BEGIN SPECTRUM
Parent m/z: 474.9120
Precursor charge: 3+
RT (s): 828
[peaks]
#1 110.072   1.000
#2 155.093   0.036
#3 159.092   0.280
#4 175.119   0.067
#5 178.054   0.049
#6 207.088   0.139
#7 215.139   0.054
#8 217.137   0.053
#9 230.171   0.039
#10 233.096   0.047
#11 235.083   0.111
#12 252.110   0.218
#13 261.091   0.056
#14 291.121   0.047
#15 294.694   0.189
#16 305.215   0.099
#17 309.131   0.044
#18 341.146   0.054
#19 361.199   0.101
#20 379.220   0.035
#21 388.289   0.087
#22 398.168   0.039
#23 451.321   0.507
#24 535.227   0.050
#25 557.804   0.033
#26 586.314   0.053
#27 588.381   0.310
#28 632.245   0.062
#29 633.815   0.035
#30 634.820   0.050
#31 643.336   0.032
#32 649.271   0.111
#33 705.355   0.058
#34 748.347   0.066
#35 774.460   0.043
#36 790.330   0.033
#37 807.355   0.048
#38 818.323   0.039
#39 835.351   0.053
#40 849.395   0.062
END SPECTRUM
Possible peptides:
1. HNGPENWHK(+304.21), 0.99
Modified residues: a TMTpro tag on K9; Theoretical neutral mass: 1421.7125 Da; Share of listed intensity explained: 78%; Bond coverage: 7 of 8; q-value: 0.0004; Residues whose order the peaks leave open: P4-E5
Peak identities:
451.321 → y1
588.381 → y2
294.694 → y2++
774.460 → y3
557.804 → y6++
586.314 → y7++
643.336 → y8++
252.110 → b2
309.131 → b3
535.227 → b5
649.271 → b6
835.351 → b7
379.220 → y3-NH3++
634.820 → y8-NH3++
235.083 → b2-NH3
291.121 → b3-H2O
632.245 → b6-NH3
818.323 → b7-NH3
807.355 → a7
341.146 → PEN internal
398.168 → NGPE internal
110.072 → imm(H)
159.092 → imm(W)
305.215 → intact tag

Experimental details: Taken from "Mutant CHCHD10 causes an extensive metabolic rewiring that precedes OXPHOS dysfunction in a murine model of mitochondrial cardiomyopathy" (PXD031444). Biological source: Mus musculus. Experimental condition: material: heart. Proteins were subjected to digestion with trypsin. Data were collected with HCD fragmentation on Orbitrap Fusion Lumos.